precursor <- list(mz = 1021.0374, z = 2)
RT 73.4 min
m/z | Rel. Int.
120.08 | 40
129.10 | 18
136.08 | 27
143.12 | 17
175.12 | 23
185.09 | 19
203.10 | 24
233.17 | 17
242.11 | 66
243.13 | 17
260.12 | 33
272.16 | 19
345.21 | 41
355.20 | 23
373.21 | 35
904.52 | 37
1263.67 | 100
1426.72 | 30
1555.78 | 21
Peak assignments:
  175.12 y1
  904.52 y7
  1263.67 y10
  1426.72 y11
  1555.78 y12
  203.10 b2
  260.12 b3
  373.21 b4
  185.09 b2-H2O
  242.11 b3-H2O
  355.20 b4-H2O
  345.21 a4
  243.13 internal IE
  272.16 internal TGI
  120.08 imm F
  136.08 imm Y
Shortlist:
- TTGIIEYPFDLENIIFR, probability 99%
Molecular formula: C96H145N21O28 | Monoisotopic mass: 2040.0568 Da | Intensity explained: 91% | Backbone bonds with an ion: 8 of 16 | Stretches of unproven order: P8-D10, L11-F16

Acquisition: The sample was taken from Mus musculus. Experimental condition: material: kidney mitochondrial membranes; genotype: Ndufs4 knockout (-/-); health: Leigh syndrome model; time: age 4-5 weeks. The enzyme used for digestion was trypsin. Mass spectrometer Q Exactive HF, fragmentation HCD.